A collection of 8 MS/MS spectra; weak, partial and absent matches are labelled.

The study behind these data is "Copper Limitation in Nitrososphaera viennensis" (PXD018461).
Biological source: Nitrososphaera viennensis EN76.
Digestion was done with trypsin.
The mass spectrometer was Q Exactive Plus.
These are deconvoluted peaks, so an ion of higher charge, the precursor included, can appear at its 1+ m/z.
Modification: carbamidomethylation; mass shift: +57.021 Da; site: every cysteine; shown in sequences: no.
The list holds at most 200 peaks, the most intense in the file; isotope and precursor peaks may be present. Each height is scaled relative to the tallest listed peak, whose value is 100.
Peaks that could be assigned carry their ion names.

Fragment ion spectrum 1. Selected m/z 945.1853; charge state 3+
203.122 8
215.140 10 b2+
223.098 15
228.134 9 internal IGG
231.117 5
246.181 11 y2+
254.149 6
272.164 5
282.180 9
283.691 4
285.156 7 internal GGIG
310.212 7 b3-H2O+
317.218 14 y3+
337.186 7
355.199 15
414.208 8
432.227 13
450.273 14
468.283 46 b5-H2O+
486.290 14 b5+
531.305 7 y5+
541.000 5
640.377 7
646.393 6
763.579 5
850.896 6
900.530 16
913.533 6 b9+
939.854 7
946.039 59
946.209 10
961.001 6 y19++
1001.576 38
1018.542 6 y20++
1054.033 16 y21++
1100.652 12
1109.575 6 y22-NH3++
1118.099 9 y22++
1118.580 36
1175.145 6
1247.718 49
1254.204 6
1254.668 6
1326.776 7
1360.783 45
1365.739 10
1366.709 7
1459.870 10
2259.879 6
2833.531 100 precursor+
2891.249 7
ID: ITISAIKADIGGIGGHTRPSDELVDAVK
Estimated confidence: 90%

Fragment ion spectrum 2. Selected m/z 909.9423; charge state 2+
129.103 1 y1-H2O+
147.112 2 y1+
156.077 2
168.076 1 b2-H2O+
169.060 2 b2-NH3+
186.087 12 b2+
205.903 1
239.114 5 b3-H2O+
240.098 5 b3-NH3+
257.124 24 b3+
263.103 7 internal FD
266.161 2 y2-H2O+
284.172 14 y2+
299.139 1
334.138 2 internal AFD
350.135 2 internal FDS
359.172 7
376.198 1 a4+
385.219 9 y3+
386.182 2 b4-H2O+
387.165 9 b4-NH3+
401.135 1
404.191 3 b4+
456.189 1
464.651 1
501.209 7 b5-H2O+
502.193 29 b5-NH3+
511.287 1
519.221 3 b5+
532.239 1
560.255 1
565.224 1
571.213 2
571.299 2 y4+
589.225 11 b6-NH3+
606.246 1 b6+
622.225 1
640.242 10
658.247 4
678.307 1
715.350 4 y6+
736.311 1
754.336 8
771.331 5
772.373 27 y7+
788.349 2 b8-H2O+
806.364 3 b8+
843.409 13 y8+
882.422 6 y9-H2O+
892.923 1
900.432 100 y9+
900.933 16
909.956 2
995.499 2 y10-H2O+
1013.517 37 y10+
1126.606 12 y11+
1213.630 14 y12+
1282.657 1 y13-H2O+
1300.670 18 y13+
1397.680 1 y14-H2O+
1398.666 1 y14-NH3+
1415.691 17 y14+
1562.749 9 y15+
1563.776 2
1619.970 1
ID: QGAFDSSLIGAGGSWTHK
Estimated confidence: 99%

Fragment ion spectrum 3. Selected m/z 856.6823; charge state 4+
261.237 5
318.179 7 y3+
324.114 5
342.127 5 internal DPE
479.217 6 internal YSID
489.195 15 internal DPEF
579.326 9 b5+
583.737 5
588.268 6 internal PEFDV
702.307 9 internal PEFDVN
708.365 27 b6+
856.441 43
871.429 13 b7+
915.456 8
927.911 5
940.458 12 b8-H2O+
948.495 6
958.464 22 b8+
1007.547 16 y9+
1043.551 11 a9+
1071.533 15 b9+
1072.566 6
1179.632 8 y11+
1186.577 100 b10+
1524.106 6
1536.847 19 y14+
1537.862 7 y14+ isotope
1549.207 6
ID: DRPPLEYSIDPEFDVNPFLTAYADKVINGK
Estimated confidence: 90%

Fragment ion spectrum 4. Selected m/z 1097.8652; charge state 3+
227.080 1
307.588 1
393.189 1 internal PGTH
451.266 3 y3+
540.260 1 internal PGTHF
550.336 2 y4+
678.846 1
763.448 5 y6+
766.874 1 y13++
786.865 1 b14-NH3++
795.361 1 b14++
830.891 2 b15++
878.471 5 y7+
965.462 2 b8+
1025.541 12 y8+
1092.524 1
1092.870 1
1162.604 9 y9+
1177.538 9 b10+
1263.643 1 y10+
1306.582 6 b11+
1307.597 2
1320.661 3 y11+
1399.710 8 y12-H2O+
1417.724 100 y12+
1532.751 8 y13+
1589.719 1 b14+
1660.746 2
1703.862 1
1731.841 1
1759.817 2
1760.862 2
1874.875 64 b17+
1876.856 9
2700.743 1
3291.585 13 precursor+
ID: FGNNQTFRPDEPSVAVDPGTHFDNVVYLR
Estimated confidence: 99%

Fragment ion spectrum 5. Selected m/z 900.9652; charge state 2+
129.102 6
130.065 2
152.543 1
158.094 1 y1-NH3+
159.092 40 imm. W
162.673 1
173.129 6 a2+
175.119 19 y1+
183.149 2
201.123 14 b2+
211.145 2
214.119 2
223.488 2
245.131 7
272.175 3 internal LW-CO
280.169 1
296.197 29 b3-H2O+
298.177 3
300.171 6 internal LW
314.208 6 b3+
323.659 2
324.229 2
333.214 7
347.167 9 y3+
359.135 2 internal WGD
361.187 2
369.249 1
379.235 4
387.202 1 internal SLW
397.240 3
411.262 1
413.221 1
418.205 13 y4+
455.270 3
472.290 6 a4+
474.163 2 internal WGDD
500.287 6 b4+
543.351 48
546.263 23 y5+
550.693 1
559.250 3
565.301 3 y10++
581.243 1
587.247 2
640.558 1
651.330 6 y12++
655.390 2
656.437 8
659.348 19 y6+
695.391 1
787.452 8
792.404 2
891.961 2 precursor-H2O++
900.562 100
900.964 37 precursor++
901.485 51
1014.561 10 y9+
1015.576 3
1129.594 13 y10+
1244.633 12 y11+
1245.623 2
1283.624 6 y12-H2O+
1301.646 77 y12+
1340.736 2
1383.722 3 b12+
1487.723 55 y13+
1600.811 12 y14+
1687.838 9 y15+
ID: LSLWGDDINKIQAGDR
Estimated confidence: 99%

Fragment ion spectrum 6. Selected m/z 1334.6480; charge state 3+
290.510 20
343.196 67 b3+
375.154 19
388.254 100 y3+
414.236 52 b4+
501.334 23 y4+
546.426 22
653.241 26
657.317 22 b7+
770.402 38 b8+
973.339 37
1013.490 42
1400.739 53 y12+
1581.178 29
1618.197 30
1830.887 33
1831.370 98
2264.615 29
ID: TQIAAGDILQFESGDHDKYFMFSPTGTWDEIIKLQ
Estimated confidence: 60%

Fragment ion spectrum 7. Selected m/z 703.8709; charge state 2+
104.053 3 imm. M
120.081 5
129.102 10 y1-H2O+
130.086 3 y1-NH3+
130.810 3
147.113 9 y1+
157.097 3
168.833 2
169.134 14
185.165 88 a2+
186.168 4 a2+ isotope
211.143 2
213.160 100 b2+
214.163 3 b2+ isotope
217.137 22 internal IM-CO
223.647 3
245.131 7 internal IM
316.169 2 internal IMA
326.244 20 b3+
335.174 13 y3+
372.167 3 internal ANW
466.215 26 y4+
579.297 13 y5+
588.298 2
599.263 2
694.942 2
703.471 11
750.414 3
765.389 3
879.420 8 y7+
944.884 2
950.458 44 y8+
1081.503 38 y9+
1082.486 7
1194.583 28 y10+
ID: LVIMANWIMGMK
Estimated confidence: 99%

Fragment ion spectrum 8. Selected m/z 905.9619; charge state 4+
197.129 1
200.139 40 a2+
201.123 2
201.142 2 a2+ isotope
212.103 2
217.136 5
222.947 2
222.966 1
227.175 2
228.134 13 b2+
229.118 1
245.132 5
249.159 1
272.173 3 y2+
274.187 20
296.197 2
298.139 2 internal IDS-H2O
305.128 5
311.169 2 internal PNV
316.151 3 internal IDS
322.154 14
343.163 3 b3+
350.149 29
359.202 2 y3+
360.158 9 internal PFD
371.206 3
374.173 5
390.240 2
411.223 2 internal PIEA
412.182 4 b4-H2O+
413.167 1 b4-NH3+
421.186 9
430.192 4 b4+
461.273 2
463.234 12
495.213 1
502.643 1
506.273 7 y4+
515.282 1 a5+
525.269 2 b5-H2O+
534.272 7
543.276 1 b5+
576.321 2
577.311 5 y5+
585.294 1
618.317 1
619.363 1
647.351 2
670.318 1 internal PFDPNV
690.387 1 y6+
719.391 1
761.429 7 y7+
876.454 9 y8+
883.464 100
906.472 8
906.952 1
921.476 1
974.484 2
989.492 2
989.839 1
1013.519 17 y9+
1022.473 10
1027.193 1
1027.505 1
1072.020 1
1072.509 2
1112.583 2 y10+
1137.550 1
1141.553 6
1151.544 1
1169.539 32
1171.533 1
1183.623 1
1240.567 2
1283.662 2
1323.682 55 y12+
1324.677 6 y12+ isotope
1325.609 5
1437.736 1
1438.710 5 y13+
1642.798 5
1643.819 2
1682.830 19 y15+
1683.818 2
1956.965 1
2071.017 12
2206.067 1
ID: NIDSLLSSEGVRPIEAVGTPFDPNVHDAIAFSPR
Estimated confidence: 90%